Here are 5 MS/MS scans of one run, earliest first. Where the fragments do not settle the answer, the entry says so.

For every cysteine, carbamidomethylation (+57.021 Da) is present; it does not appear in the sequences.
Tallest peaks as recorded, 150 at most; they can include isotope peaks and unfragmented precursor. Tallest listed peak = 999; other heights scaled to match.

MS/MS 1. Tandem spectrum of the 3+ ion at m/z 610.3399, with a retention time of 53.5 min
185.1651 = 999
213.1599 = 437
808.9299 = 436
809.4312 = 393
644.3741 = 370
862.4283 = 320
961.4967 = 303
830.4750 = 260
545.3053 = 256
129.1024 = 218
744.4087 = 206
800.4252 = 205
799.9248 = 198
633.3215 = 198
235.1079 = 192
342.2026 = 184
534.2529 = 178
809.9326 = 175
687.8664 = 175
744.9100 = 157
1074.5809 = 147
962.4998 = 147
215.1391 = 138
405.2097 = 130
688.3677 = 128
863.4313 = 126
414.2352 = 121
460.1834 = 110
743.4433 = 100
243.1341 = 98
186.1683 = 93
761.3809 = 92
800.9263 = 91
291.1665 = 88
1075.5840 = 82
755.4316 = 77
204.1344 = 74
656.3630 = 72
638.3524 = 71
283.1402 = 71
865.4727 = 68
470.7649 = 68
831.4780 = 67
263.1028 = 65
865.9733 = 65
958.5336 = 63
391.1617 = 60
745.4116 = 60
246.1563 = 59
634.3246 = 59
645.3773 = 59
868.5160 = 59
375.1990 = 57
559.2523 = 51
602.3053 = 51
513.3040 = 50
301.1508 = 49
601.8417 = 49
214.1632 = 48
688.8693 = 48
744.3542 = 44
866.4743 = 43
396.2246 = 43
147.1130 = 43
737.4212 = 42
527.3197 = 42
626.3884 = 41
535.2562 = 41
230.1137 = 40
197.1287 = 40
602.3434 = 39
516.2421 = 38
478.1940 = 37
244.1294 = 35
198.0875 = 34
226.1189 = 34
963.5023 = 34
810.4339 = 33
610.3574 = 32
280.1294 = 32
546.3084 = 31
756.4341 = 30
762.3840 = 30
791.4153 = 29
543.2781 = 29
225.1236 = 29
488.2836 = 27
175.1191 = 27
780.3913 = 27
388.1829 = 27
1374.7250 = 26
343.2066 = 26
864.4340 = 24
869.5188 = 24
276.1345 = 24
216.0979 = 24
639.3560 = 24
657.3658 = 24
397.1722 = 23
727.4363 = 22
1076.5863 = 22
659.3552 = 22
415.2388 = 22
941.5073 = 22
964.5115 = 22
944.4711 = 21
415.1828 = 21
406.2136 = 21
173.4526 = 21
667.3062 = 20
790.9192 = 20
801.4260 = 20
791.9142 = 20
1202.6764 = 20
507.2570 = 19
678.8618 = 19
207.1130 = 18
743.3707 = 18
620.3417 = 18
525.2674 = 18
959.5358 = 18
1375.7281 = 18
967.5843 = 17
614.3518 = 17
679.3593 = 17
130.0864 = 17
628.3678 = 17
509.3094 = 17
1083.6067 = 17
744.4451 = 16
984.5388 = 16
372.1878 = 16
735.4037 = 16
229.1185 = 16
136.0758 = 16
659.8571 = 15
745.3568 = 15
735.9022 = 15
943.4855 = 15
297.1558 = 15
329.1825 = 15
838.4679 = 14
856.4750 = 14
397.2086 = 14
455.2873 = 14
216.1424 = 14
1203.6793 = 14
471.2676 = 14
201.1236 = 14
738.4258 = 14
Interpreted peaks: 129.1024 is y_1-H2O, 130.0864 is y_1-NH3, 147.1130 is y_1, 185.1651 is a_2, 186.1683 is a_2 isotope, 201.1236 is internal VT, 204.1344 is y_2, 213.1599 is b_2, 214.1632 is b_2 isotope, 215.1391 is internal IE-CO, 216.1424 is internal IE-CO isotope, 225.1236 is internal IE-H2O, 229.1185 is internal VE, 230.1137 is internal TQ, 243.1341 is internal IE, 244.1294 is internal DK, 291.1665 is y_3, 301.1508 is internal GDK, 329.1825 is internal VTQ, 342.2026 is b_3, 343.2066 is b_3 isotope, 372.1878 is y_7-H2O++, 388.1829 is y_4-NH3, 405.2097 is y_4, 406.2136 is y_4 isotope, 414.2352 is internal IGDK, 415.1828 is internal EIGD, 415.2388 is internal IGDK isotope, 455.2873 is b_4, 516.2421 is y_5-H2O, 534.2529 is y_5, 535.2562 is y_5 isotope, 601.8417 is y_11++, 602.3434 is y_11++ isotope, 633.3215 is y_6, 634.3246 is y_6 isotope, 659.3552 is y_12++, 659.8571 is y_12++ isotope, 678.8618 is y_13-H2O++, 679.3593 is y_13-H2O++ isotope, 687.8664 is y_13++, 688.3677 is y_13++ isotope, 688.8693 is y_13++ 2nd isotope, 727.4363 is a_7, 735.4037 is y_14-H2O++, 735.9022 is y_14-H2O++ isotope, 737.4212 is b_7-H2O, 738.4258 is b_7-H2O isotope, 743.3707 is y_7-H2O, 744.3542 is y_7-NH3, 744.4087 is y_14++, 744.9100 is y_14++ isotope, 745.4116 is y_14++ 2nd isotope, 755.4316 is b_7, 756.4341 is b_7 isotope, 761.3809 is y_7, 762.3840 is y_7 isotope, 799.9248 is y_15-H2O++, 800.4252 is y_15-H2O++ isotope, 800.9263 is y_15-H2O++ 2nd isotope, 801.4260 is y_15-H2O++ 3rd isotope, 808.9299 is y_15++, 809.4312 is y_15++ isotope, 809.9326 is y_15++ 2nd isotope, 810.4339 is y_15++ 3rd isotope, 862.4283 is y_8, 863.4313 is y_8 isotope, 864.4340 is y_8 2nd isotope, 865.4727 is y_16++, 865.9733 is y_16++ isotope, 866.4743 is y_16++ 2nd isotope, 868.5160 is b_8, 869.5188 is b_8 isotope, 943.4855 is y_9-H2O, 944.4711 is y_9-NH3, 961.4967 is y_9, 962.4998 is y_9 isotope, 963.5023 is y_9 2nd isotope, 964.5115 is y_9 3rd isotope, 967.5843 is b_9, 1074.5809 is y_10, 1075.5840 is y_10 isotope, 1076.5863 is y_10 2nd isotope, 1202.6764 is y_11, 1203.6793 is y_11 isotope, 1374.7250 is y_13, 1375.7281 is y_13 isotope
Plausible peptides:
- VIEIGDKIVTQVENSGK | almost certain, 99%

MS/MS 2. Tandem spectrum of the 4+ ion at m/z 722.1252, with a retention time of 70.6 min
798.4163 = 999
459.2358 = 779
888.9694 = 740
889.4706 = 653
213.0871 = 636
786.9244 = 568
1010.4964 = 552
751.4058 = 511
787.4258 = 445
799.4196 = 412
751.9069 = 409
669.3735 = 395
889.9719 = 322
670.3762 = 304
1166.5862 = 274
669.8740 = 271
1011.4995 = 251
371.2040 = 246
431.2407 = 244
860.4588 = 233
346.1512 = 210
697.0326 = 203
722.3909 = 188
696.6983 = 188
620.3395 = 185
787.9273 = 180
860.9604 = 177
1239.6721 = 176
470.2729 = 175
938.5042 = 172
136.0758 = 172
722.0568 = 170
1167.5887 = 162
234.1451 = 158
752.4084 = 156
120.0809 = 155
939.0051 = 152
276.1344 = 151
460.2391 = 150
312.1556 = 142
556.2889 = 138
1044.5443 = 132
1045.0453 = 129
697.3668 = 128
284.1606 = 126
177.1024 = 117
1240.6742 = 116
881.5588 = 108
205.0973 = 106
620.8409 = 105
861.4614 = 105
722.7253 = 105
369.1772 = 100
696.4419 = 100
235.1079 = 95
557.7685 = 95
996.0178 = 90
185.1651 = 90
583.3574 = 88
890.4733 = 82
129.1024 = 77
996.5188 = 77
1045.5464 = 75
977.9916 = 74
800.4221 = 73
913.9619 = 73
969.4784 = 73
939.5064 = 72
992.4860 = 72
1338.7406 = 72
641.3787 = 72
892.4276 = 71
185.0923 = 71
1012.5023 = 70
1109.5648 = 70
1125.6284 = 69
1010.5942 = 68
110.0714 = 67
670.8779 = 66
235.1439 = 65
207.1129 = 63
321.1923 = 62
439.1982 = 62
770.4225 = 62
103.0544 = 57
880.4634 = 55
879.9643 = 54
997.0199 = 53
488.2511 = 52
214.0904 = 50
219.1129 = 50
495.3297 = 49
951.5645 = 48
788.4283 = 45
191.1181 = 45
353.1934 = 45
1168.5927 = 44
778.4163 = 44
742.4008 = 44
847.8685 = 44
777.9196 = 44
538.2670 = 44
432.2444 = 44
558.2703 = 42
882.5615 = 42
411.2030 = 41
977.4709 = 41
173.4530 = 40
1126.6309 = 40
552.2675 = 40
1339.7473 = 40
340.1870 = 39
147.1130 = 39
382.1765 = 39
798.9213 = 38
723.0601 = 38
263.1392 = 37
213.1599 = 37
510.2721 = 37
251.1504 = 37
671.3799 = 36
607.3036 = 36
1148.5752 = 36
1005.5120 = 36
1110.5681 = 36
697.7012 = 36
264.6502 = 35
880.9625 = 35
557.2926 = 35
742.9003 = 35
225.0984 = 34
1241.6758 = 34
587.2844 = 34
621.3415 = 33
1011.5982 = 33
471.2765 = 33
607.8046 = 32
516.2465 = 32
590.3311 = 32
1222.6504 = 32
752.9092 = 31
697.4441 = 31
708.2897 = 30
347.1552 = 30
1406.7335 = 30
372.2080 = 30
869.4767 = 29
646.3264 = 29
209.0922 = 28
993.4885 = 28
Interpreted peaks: 110.0714 is H immonium, 120.0809 is F immonium, 129.1024 is y_1-H2O, 136.0758 is Y immonium, 147.1130 is y_1, 177.1024 is y_3-H2O++, 185.0923 is internal PD-CO, 185.1651 is internal IV-CO, 191.1181 is internal FA-CO, 205.0973 is internal GF, 207.1129 is internal AY-CO, 209.0922 is b_2, 213.0871 is internal PD, 213.1599 is internal IV, 214.0904 is internal PD isotope, 219.1129 is internal FA, 225.0984 is internal HS, 234.1451 is y_2, 235.1079 is internal AY, 235.1439 is internal YV-CO, 251.1504 is internal HL, 263.1392 is internal YV, 276.1344 is internal GFA, 312.1556 is internal PDV, 340.1870 is internal PLE, 346.1512 is b_3, 347.1552 is b_3 isotope, 353.1934 is y_3-H2O, 369.1772 is internal PDVG, 371.2040 is y_3, 372.2080 is y_3 isotope, 382.1765 is internal FAY, 431.2407 is a_4, 432.2444 is a_4 isotope, 439.1982 is internal GFAY, 459.2358 is b_4, 460.2391 is b_4 isotope, 470.2729 is y_4, 471.2765 is y_4 isotope, 516.2465 is internal PDVGF, 552.2675 is internal PLEPD, 556.2889 is b_5, 557.2926 is b_5 isotope, 583.3574 is y_5, 587.2844 is internal PDVGFA, 620.3395 is y_11++, 620.8409 is y_11++ isotope, 621.3415 is y_11++ 2nd isotope, 641.3787 is a_6, 669.3735 is b_6, 670.3762 is b_6 isotope, 671.3799 is b_6 2nd isotope, 696.4419 is y_6, 696.6983 is y_19+++, 697.0326 is y_19+++ isotope, 697.3668 is y_19+++ 2nd isotope, 697.7012 is y_19+++ 3rd isotope, 742.4008 is y_13-H2O++, 742.9003 is y_13-H2O++ isotope, 751.4058 is y_13++, 751.9069 is y_13++ isotope, 752.4084 is y_13++ 2nd isotope, 752.9092 is y_13++ 3rd isotope, 770.4225 is a_7, 777.9196 is y_14-H2O++, 778.4163 is y_14-H2O++ isotope, 786.9244 is y_14++, 787.4258 is y_14++ isotope, 787.9273 is y_14++ 2nd isotope, 788.4283 is y_14++ 3rd isotope, 798.4163 is b_7, 799.4196 is b_7 isotope, 800.4221 is b_7 2nd isotope, 860.4588 is y_15++, 860.9604 is y_15++ isotope, 861.4614 is y_15++ 2nd isotope, 879.9643 is y_16-H2O++, 880.4634 is y_16-H2O++ isotope, 880.9625 is y_16-H2O++ 2nd isotope, 881.5588 is y_8, 882.5615 is y_8 isotope, 888.9694 is y_16++, 889.4706 is y_16++ isotope, 889.9719 is y_16++ 2nd isotope, 890.4733 is y_16++ 3rd isotope, 938.5042 is y_17++, 939.0051 is y_17++ isotope, 939.5064 is y_17++ 2nd isotope, 992.4860 is b_9-H2O, 993.4885 is b_9-H2O isotope, 996.0178 is y_18++, 996.5188 is y_18++ isotope, 997.0199 is y_18++ 2nd isotope, 1010.4964 is b_9, 1010.5942 is y_9, 1011.4995 is b_9 isotope, 1011.5982 is y_9 isotope, 1012.5023 is b_9 2nd isotope, 1044.5443 is y_19++, 1045.0453 is y_19++ isotope, 1045.5464 is y_19++ 2nd isotope, 1109.5648 is b_10, 1110.5681 is b_10 isotope, 1125.6284 is y_10, 1126.6309 is y_10 isotope, 1148.5752 is b_11-H2O, 1166.5862 is b_11, 1167.5887 is b_11 isotope, 1168.5927 is b_11 2nd isotope, 1222.6504 is y_11-NH3, 1239.6721 is y_11, 1240.6742 is y_11 isotope, 1241.6758 is y_11 2nd isotope, 1338.7406 is y_12, 1339.7473 is y_12 isotope
Plausible peptides:
- [Gln->pyro-Glu]-QPHLPLEPDVGFAYVNDEGKLIVHSK | almost certain, 99%

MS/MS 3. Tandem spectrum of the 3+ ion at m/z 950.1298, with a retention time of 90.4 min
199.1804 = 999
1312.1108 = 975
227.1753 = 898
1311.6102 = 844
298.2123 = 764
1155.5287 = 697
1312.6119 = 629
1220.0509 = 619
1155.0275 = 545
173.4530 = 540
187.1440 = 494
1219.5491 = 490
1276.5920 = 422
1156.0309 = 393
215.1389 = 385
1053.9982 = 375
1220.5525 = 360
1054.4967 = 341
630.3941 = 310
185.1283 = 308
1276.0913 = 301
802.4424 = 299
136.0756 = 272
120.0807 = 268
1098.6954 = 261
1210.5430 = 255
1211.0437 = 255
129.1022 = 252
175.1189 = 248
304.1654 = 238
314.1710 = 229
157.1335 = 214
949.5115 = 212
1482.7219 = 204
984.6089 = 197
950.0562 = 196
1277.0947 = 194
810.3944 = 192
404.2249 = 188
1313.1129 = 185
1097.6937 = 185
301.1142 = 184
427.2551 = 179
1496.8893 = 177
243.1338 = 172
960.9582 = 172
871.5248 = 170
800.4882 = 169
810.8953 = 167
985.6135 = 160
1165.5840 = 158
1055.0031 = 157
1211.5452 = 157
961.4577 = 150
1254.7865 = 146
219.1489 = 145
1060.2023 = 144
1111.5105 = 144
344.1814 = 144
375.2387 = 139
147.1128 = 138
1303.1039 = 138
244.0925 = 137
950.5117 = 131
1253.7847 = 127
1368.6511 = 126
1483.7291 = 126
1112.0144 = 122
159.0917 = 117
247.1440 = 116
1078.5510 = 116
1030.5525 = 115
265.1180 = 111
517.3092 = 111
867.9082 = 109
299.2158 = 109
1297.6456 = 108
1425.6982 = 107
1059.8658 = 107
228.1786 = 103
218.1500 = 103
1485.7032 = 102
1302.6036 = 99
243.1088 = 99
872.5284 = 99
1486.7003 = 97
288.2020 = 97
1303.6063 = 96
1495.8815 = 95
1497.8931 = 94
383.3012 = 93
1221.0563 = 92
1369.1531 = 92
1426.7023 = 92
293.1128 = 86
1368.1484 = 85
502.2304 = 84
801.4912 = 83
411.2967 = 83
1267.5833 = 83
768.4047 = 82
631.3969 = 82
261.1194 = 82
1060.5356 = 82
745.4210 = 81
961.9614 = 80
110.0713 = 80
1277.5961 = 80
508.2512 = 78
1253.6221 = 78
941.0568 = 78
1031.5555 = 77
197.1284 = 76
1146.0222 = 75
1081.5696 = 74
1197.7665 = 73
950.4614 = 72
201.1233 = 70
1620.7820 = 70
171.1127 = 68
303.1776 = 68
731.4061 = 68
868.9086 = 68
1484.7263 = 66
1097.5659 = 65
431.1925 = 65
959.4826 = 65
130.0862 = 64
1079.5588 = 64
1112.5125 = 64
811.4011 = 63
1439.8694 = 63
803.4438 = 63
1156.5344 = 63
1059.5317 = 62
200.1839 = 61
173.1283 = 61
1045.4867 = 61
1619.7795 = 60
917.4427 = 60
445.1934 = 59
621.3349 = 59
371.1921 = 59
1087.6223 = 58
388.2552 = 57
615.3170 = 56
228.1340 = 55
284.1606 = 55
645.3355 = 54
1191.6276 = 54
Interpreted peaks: 110.0713 is H immonium, 120.0807 is F immonium, 136.0756 is Y immonium, 157.1335 is internal LA-CO, 159.0917 is W immonium, 175.1189 is y_1, 185.1283 is internal LA, 187.1440 is internal LT-CO, 197.1284 is internal LT-H2O, 199.1804 is a_2, 200.1839 is a_2 isotope, 215.1389 is internal LT, 227.1753 is b_2, 228.1786 is b_2 isotope, 243.1338 is internal LE, 298.2123 is b_3, 299.2158 is b_3 isotope, 303.1776 is y_2, 314.1710 is internal ALE, 383.3012 is a_4, 404.2249 is y_3, 411.2967 is b_4, 427.2551 is internal LALE, 445.1934 is internal LESD, 517.3092 is y_4, 630.3941 is y_5, 631.3969 is y_5 isotope, 745.4210 is y_6, 802.4424 is y_7, 803.4438 is y_7 isotope, 810.3944 is y_14++, 810.8953 is y_14++ isotope, 811.4011 is y_14++ 2nd isotope, 867.9082 is y_15++, 917.4427 is y_16++, 960.9582 is y_17++, 961.4577 is y_17++ isotope, 961.9614 is y_17++ 2nd isotope, 1045.4867 is y_18-NH3++, 1053.9982 is y_18++, 1054.4967 is y_18++ isotope, 1055.0031 is y_18++ 2nd isotope, 1078.5510 is y_9, 1079.5588 is y_9 isotope, 1111.5105 is y_19++, 1112.0144 is y_19++ isotope, 1112.5125 is y_19++ 2nd isotope, 1146.0222 is y_20-H2O++, 1155.0275 is y_20++, 1155.5287 is y_20++ isotope, 1156.0309 is y_20++ 2nd isotope, 1156.5344 is y_20++ 3rd isotope, 1165.5840 is y_10, 1210.5430 is y_21-H2O++, 1211.0437 is y_21-H2O++ isotope, 1211.5452 is y_21-H2O++ 2nd isotope, 1219.5491 is y_21++, 1220.0509 is y_21++ isotope, 1220.5525 is y_21++ 2nd isotope, 1221.0563 is y_21++ 3rd isotope, 1267.5833 is y_22-NH3++, 1276.0913 is y_22++, 1276.5920 is y_22++ isotope, 1277.0947 is y_22++ 2nd isotope, 1277.5961 is y_22++ 3rd isotope, 1302.6036 is y_23-H2O++, 1303.1039 is y_23-H2O++ isotope, 1303.6063 is y_23-H2O++ 2nd isotope, 1311.6102 is y_23++, 1312.1108 is y_23++ isotope, 1312.6119 is y_23++ 2nd isotope, 1313.1129 is y_23++ 3rd isotope, 1368.1484 is y_24++, 1368.6511 is y_24++ isotope, 1369.1531 is y_24++ 2nd isotope, 1425.6982 is y_12, 1426.7023 is y_12 isotope, 1482.7219 is y_13, 1483.7291 is y_13 isotope, 1484.7263 is y_13 2nd isotope, 1619.7795 is y_14, 1620.7820 is y_14 isotope
Plausible peptides:
- ILALESDWSVDHGPYSEFGDLLTQR | almost certain, 99%

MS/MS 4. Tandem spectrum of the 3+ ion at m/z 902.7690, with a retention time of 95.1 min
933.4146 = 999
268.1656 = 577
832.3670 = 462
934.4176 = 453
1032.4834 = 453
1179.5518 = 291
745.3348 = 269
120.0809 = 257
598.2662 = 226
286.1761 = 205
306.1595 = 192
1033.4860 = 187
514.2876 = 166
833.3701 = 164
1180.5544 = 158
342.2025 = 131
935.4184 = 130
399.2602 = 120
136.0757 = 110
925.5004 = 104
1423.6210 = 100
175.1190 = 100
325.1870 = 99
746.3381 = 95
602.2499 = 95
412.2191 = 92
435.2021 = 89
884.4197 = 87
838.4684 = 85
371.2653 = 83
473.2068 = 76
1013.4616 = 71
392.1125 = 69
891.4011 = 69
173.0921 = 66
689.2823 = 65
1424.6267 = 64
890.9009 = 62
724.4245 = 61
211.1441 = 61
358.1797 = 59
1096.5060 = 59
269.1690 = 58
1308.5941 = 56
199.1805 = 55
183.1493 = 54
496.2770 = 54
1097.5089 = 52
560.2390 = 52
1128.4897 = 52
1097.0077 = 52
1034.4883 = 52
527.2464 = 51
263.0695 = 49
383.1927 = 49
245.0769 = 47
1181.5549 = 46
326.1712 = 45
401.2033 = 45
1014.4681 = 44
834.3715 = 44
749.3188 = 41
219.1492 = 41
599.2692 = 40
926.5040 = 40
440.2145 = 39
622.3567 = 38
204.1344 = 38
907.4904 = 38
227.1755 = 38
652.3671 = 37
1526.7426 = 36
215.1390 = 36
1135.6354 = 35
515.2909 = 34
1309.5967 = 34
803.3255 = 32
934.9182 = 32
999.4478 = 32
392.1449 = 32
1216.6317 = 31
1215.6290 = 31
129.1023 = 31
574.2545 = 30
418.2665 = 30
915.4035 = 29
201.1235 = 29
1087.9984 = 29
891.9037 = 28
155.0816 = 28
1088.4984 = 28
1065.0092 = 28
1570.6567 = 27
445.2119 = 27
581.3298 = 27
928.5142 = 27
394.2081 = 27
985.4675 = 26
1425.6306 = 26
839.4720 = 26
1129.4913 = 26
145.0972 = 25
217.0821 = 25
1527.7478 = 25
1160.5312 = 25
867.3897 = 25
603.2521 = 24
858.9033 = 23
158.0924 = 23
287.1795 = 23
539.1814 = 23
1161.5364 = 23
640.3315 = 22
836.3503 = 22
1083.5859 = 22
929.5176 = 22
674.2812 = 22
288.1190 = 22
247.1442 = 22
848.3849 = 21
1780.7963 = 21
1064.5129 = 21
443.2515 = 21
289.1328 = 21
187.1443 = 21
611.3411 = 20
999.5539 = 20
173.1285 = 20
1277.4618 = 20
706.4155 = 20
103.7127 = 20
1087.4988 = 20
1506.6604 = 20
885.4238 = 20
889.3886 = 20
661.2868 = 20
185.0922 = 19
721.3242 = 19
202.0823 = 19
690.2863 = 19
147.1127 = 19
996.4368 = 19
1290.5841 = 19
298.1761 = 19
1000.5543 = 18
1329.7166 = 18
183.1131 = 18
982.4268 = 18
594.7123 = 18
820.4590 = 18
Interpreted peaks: nothing assigned
Plausible peptides: no peptide assigned

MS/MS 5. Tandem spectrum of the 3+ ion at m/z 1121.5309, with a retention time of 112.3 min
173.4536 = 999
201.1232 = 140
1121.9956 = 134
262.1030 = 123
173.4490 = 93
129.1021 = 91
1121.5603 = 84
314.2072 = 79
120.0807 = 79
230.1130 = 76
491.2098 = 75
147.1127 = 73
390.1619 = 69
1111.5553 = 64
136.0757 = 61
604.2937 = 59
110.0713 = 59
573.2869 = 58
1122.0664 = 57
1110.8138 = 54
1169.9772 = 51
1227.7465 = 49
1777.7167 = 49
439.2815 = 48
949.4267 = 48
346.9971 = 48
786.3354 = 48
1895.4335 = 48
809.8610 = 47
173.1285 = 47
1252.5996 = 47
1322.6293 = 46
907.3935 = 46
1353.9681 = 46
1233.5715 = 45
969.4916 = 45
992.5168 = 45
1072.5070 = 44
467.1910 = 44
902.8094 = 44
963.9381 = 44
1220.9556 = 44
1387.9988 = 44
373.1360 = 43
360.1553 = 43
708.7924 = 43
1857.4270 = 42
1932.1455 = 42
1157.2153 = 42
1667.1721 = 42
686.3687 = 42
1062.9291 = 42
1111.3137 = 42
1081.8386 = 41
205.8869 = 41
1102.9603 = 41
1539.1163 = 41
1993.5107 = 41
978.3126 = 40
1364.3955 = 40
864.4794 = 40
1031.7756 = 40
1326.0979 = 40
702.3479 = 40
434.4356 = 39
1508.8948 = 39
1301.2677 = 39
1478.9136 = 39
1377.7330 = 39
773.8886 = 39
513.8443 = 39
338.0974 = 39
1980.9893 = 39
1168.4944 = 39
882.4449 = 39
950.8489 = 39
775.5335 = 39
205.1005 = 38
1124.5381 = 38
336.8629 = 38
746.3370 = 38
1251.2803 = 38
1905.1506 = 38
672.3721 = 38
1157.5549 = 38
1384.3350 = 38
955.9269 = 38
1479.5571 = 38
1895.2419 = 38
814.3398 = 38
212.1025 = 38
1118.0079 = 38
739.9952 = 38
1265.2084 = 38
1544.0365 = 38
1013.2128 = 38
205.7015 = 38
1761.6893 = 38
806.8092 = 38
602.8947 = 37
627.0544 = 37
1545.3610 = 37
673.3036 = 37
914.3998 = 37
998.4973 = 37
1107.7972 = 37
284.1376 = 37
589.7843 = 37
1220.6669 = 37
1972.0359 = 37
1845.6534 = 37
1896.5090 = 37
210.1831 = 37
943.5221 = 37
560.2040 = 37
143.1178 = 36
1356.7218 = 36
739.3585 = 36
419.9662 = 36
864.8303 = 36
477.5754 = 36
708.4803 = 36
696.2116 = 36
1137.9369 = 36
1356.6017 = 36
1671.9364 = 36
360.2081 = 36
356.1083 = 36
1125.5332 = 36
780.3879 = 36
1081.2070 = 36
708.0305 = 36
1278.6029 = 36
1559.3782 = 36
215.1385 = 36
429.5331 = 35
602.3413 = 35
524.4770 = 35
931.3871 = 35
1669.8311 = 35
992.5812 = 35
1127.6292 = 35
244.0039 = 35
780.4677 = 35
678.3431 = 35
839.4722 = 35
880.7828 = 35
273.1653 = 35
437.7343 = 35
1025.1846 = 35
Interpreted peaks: 110.0713 is H immonium, 120.0807 is F immonium, 173.1285 is a_2, 201.1232 is b_2, 262.1030 is y_2, 314.2072 is b_3, 373.1360 is y_3-NH3, 390.1619 is y_3, 491.2098 is y_4, 604.2937 is y_5, 907.3935 is b_16++, 963.9381 is b_17++, 1072.5070 is y_10-NH3
Plausible peptides:
- TVLMDEMDAVVEHNNDLFISSVGEILTQNE | highly likely, 90%

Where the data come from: The study covers Sulfurospirillum multivorans and Sulfurospirillum cavolei NBRC 109482. Recorded for this sample: material: cells; extract: crude extract, short SDS gel cleanup. The sample was digested using trypsin. Acquisition details: instrument Orbitrap Fusion, fragmentation HCD.